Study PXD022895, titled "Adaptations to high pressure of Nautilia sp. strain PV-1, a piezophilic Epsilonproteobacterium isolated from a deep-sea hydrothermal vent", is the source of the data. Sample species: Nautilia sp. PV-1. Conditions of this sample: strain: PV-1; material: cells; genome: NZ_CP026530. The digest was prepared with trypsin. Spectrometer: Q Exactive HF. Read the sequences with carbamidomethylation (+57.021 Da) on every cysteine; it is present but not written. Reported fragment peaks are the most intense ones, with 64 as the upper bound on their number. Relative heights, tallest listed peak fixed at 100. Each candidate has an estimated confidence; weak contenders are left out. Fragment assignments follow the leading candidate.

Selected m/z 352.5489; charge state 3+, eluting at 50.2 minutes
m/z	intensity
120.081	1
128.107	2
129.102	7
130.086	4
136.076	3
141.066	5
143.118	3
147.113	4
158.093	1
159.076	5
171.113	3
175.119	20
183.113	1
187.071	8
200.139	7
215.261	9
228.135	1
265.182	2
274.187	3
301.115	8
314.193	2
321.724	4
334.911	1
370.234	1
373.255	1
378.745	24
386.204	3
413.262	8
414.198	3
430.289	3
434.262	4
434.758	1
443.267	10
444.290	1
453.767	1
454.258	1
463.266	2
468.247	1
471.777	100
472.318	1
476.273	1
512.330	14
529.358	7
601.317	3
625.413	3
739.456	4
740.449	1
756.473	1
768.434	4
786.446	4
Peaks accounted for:
m/z 143.12: a2
m/z 158.09: y1-NH3
m/z 159.08: int. GE-CO
m/z 171.11: b2
m/z 175.12: y1
m/z 187.07: int. GE
m/z 200.14: int. NI-CO
m/z 228.14: int. NI
m/z 265.18: y4²⁺
m/z 301.12: int. GEN
m/z 314.19: y2-NH3
m/z 321.72: y5²⁺
m/z 370.23: y6-NH3²⁺
m/z 378.75: y6²⁺
m/z 386.20: a4
m/z 413.26: y3-NH3
m/z 414.20: b4
m/z 430.29: y3
m/z 434.26: y7-H2O²⁺
m/z 434.76: y7-NH3²⁺
m/z 443.27: y7²⁺
m/z 463.27: y8-NH3²⁺
m/z 471.78: y8²⁺
m/z 512.33: y4-NH3
m/z 529.36: y4
m/z 625.41: y5-NH3
m/z 739.46: y6-NH3
Candidate: IGENIVVRR
Match confidence: 99%
Monoisotopic mass: 1054.6247 Da
Precursor mass error: +0.1 ppm
Intensity explained: 81%
Bonds covered: 7 of 8
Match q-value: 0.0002
Residues whose order the peaks leave open: V7-R8